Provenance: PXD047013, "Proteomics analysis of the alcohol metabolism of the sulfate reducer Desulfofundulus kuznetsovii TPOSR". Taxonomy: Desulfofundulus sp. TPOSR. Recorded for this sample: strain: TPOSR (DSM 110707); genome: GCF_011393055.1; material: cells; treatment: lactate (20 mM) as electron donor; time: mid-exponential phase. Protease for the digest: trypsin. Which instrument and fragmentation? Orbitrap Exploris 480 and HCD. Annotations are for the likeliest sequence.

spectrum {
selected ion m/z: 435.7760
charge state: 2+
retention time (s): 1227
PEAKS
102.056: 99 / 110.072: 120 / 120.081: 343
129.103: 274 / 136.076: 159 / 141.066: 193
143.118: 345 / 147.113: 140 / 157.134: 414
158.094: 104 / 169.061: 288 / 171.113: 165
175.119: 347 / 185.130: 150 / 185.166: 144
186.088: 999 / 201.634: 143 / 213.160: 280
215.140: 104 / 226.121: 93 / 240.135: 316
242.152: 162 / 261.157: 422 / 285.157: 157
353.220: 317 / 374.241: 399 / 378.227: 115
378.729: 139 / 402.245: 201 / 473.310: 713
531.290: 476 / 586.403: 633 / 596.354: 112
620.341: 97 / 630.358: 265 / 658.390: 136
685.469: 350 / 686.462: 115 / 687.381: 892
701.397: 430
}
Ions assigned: 147.113 = y1; 261.157 = y2; 374.241 = y3; 473.310 = y4; 685.469 = y6; 186.088 = b2; 285.157 = b3; 129.103 = y1-H2O; 169.061 = b2-NH3; 158.094 = a2
Best hit: ANVLVLNK (very high, 99%)
Modified residues: none; Formula: C39H71N11O11; Calculated monoisotopic mass: 869.5335 Da; Explained intensity: 34%; Protein: GTPase, G3E family (SAMN02745219_02117, A0A1M6HVM2); Location: 145-152; Measured neutral mass: 869.537 Da; Order not shown by the fragments: A1-N2